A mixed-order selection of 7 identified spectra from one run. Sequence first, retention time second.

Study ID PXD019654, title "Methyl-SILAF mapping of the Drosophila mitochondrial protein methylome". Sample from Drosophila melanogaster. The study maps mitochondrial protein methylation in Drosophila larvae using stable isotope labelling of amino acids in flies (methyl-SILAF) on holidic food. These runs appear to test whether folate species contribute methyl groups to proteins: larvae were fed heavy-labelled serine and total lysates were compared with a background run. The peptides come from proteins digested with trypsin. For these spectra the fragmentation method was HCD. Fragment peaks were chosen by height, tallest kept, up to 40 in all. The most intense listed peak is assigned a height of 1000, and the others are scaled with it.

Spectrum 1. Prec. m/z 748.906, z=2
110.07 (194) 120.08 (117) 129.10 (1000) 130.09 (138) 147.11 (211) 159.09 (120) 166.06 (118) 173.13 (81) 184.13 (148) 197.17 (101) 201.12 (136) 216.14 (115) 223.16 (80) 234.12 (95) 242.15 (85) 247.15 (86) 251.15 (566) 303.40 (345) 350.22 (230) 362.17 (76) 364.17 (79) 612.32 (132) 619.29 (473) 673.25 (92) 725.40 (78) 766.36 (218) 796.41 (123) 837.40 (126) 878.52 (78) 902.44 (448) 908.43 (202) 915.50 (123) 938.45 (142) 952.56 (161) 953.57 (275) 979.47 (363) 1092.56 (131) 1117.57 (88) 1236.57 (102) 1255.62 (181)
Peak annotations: 147.11 = y1, 364.17 = y3, 619.29 = y6, 766.36 = y7, 837.40 = y8, 908.43 = y9, 979.47 = y10, 1092.56 = y11, 1255.62 = y12, 878.52 = b8, 129.10 = y1-H2O, 130.09 = y1-NH3, 120.08 = imm. F
Best candidate: KIYIAAAFPSAC[+57.0215]GK
Match confidence: high
RT (min): 94.1

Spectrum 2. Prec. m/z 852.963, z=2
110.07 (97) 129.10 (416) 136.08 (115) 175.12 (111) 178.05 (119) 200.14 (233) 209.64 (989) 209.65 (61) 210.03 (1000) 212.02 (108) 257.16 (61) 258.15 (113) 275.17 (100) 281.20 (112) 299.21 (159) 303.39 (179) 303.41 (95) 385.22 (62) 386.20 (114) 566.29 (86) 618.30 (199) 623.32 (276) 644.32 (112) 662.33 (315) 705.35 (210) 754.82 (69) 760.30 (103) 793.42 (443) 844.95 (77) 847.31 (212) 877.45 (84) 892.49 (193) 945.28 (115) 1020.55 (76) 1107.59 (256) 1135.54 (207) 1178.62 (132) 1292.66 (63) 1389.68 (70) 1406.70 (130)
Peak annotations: 275.17 = y2, 566.29 = y4, 623.32 = y5, 793.42 = y7, 892.49 = y8, 1020.55 = y9, 1107.59 = y10, 1178.62 = y11, 1292.66 = y12, 1406.70 = y13, 200.14 = b2, 299.21 = b3, 129.10 = y1-H2O, 257.16 = y2-H2O, 258.15 = y2-NH3, 385.22 = y3-H2O, 386.20 = y3-NH3, 1389.68 = y13-NH3, 281.20 = b3-H2O, 136.08 = imm. Y
Best candidate: AKVNNASQVGLGYQQK
Match confidence: high
RT (min): 62.2

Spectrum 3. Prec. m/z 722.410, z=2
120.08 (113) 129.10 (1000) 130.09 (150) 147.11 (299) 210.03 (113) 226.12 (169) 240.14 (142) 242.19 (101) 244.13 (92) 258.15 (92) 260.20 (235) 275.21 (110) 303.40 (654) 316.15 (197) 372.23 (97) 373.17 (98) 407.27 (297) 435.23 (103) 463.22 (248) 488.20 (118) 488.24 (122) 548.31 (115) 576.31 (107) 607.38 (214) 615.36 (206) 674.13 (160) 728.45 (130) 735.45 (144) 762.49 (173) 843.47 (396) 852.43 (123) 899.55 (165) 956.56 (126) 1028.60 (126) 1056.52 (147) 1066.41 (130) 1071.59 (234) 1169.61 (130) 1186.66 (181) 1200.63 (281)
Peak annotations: 147.11 = y1, 275.21 = y2, 762.49 = y7, 899.55 = y8, 1028.60 = y9, 1186.66 = y11, 258.15 = b3, 852.43 = b9, 1056.52 = b11, 1169.61 = b12, 129.10 = y1-H2O, 130.09 = y1-NH3, 240.14 = b3-H2O, 120.08 = imm. F
Best candidate: GSISAEHGIGFLKK
Match confidence: fairly high
RT (min): 79.4

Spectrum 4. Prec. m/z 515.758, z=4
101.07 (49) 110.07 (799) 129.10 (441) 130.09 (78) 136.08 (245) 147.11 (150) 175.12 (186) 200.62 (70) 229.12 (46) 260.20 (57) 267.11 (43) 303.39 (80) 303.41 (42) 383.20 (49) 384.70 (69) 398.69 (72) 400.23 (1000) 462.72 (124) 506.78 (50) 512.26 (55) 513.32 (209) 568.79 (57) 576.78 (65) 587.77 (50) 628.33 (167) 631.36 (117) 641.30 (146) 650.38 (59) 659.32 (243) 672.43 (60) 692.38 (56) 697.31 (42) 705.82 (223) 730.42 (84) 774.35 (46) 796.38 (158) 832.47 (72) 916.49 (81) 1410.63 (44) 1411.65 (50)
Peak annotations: 175.12 = y1, 400.23 = y3, 200.62 = y3++, 513.32 = y4, 650.38 = y5, 568.79 = y9++, 659.32 = b5, 796.38 = b6, 398.69 = b6++, 462.72 = b7++, 512.26 = b8++, 576.78 = b9++, 641.30 = b10++, 1410.63 = b11, 705.82 = b11++, 774.35 = b12++, 383.20 = y3-NH3, 697.31 = b11-NH3++, 229.12 = internal-VE, 267.11 = internal-EH, 101.07 = imm. Q, 110.07 = imm. H, 1411.65 = b11 M+1
Best candidate: MREIEHQVEEEHLPQR
Match confidence: high
RT (min): 69.0

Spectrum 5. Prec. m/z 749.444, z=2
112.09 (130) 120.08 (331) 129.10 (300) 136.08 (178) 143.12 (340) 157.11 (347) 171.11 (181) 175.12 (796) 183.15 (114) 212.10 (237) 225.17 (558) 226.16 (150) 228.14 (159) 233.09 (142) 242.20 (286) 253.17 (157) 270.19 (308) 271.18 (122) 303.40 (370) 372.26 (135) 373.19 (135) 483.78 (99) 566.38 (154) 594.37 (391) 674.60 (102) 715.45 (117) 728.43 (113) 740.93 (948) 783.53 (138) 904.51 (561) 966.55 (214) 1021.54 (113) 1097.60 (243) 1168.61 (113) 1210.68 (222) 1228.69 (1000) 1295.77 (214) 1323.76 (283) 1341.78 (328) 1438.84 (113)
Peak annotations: 175.12 = y1, 904.51 = y7, 1228.69 = y10, 1341.78 = y11, 270.19 = b2, 594.37 = b5, 966.55 = b8, 483.78 = b8++, 1097.60 = b9, 1210.68 = b10, 1323.76 = b11, 157.11 = y1-H2O, 271.18 = y2-NH3, 253.17 = b2-NH3, 242.20 = a2, 566.38 = a5, 1295.77 = a11, 740.93 = precursor-NH3++, 212.10 = internal-PN, 228.14 = internal-NI, 373.19 = internal-PFQ, 112.09 = imm. R-NH3, 120.08 = imm. F
Best candidate: RIPNIPFQMLLR
Match confidence: high
RT (min): 134.7

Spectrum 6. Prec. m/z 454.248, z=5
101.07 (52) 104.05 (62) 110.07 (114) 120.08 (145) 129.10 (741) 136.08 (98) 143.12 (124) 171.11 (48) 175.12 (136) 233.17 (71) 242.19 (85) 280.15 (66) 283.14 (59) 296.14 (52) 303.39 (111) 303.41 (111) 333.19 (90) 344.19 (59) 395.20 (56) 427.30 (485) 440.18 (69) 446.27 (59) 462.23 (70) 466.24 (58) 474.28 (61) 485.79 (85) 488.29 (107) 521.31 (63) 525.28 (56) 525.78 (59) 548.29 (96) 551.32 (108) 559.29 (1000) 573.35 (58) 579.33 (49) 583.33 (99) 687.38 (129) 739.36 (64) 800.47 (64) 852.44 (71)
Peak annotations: 175.12 = y1, 333.19 = y3, 462.23 = y4, 559.29 = y5, 280.15 = y5++, 687.38 = y6, 344.19 = y6++, 800.47 = y7, 485.79 = y9++, 521.31 = y10++, 466.24 = b5, 579.33 = b6, 739.36 = b7, 852.44 = b8, 548.29 = b10++, 101.07 = a2, 143.12 = internal-GL-CO, 171.11 = internal-GL, 242.19 = internal-IK, 296.14 = internal-GTH, 395.20 = internal-GTHV, 104.05 = imm. M, 110.07 = imm. H
Best candidate: AGTHVLC[+57.0215]IKDMAGLLKPESAR
Match confidence: high
RT (min): 112.2

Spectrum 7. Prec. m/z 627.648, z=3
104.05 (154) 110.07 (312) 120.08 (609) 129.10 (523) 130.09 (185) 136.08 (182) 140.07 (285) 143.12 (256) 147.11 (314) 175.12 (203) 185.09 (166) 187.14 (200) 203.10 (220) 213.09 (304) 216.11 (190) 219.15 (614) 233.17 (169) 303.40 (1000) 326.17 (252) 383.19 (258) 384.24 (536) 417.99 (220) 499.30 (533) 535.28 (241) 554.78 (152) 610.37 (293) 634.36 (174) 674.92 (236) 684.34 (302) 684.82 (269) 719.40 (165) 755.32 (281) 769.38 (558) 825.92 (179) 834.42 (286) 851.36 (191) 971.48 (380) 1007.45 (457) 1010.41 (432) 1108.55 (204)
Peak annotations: 147.11 = y1, 535.28 = y5, 719.40 = y7, 834.42 = y8, 971.48 = y9, 1108.55 = y10, 554.78 = y10++, 769.38 = y14++, 825.92 = y15++, 129.10 = y1-H2O, 130.09 = y1-NH3, 213.09 = b2-H2O, 326.17 = b3-H2O, 383.19 = b4-H2O, 203.10 = a2, 104.05 = imm. M, 110.07 = imm. H
Best candidate: ETLGIMQHHDAITGTEK
Match confidence: high
RT (min): 77.1